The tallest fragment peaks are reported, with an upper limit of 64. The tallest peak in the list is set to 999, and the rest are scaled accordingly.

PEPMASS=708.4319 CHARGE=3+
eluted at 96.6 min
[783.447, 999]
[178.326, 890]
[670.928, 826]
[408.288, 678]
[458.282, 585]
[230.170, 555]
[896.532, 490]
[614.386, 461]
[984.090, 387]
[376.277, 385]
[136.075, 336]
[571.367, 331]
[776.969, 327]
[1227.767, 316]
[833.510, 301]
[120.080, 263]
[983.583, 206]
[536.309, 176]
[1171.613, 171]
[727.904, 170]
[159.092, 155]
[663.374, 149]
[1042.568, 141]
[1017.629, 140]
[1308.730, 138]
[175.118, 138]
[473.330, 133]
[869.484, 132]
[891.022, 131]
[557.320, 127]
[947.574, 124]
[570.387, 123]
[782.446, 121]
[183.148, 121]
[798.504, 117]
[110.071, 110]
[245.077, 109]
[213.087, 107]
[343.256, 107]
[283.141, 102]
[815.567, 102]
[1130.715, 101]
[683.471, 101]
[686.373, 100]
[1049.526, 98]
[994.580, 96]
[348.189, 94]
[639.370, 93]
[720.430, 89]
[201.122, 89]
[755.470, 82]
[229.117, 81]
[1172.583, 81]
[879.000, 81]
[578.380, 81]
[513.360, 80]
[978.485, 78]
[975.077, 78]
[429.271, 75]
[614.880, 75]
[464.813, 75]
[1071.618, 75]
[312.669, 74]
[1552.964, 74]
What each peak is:
y1	175.118
y5	815.567
y5^2+	408.288
y7	1017.629
y8	1130.715
y9	1227.767
y9^2+	614.386
y10^2+	670.928
y12^2+	776.969
y13^2+	833.510
y14^2+	891.022
b1	343.256
b2	458.282
b3	571.367
b5	783.447
b6	896.532
b10	1308.730
internal-LS	201.122
internal-PD	213.087
internal-DL	229.117
internal-PDLPL	536.309
internal-PLSDIL	639.370
intact tag	230.170
Match: [TMT6plex]-LDLPDLPLSDILK[TMT6plex]GR
Estimated confidence: 99%
Chemical formula: C91[13C]8H169N21[15N]2O27 | Cleavages seen: 9 of 14 | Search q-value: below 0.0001 | Protein: Cytospin-B (SPECC1, Q5M775) | Residues: 885-899 | Residues whose order the peaks leave open: P4-D5, S9-D10, I11-G14

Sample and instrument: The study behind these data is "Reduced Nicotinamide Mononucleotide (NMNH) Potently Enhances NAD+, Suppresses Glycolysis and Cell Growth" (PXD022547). The analysed material came from Homo sapiens. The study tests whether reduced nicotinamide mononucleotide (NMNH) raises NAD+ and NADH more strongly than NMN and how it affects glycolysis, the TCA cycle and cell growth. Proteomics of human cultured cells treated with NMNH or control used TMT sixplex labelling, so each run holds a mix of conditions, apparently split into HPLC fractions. Proteolysis: trypsin. For these measurements the instrument was Orbitrap Fusion Lumos and fragmentation was done by HCD.